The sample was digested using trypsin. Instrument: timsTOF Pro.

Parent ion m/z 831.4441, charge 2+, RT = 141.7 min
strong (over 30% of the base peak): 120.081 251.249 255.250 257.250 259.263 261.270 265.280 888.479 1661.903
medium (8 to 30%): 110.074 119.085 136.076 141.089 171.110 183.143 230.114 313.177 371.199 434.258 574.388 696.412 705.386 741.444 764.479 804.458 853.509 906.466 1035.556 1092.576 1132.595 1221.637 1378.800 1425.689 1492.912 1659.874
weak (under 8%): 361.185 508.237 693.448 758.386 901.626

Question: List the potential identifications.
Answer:
1) [+304.2071]-EPPLM[+15.9949]FGVLQPN	secure

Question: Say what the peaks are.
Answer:
ion	m/z
parent	1661.903
b5	888.479
imm F	120.081
b7	1092.576
b4	741.444
b1	434.258
y2	230.114
b6	1035.556

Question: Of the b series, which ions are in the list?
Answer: b1, b4, b5, b6 and b7.